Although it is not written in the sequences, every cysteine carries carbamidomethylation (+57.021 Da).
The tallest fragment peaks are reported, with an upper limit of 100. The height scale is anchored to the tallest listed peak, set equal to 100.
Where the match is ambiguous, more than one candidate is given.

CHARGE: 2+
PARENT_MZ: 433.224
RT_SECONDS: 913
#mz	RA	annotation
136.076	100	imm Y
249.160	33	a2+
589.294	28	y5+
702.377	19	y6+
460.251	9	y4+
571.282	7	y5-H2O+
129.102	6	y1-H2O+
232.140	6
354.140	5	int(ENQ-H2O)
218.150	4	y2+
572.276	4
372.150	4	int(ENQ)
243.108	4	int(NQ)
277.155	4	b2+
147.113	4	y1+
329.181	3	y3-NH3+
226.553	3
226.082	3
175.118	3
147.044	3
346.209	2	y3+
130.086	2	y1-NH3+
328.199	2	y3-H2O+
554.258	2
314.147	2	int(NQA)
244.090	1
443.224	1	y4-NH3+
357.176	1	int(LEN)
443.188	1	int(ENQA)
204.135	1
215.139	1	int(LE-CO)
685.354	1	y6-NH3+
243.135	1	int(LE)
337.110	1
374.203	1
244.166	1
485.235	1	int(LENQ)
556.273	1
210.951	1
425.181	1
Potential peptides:
1. YLENQAK (0.99)
Elemental formula: C38H60N10O13
Explained intensity: 88%
Residues whose order the peaks leave open: none

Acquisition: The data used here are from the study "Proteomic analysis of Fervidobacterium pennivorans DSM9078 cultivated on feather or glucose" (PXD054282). Sample source (organism): Fervidobacterium pennivorans DSM 9078. Conditions of this sample: strain: DSM 9078; genome: CP003260. The digestion used trypsin. MS used: Orbitrap Exploris 480.